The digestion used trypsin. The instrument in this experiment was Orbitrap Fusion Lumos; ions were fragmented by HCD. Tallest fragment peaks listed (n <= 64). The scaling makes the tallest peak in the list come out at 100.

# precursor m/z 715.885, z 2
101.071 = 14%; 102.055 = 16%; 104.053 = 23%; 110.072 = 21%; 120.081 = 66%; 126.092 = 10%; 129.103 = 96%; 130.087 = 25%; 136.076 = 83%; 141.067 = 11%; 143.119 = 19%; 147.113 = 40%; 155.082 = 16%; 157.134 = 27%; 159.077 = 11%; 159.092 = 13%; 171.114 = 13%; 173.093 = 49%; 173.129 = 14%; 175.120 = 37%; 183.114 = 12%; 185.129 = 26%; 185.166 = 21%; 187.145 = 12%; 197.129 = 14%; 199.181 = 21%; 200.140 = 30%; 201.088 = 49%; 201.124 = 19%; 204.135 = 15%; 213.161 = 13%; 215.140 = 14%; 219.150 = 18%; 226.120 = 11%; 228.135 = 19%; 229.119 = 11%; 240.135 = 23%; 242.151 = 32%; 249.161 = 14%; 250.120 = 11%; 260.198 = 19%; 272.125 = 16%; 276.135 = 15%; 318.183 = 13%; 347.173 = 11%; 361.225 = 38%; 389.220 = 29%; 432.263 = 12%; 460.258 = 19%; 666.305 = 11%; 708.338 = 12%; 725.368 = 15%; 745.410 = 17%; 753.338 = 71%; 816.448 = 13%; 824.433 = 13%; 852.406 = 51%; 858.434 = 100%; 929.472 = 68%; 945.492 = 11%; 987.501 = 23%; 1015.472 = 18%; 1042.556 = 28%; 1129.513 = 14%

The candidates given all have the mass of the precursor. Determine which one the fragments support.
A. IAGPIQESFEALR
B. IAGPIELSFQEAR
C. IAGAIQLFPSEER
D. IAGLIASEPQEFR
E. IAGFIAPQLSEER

(E)

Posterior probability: 99%
Fragment matches: 101.071 (immonium Q) | 102.055 (immonium E) | 120.081 (immonium F) | 157.134 (a_2) | 175.120 (y_1) | 185.129 (b_2) | 242.151 (b_3) | 276.135 (internal AGF) | 318.183 (internal GFI) | 361.225 (a_4) | 389.220 (b_4) | 858.434 (y_7) | 929.472 (y_8) | 1042.556 (y_9)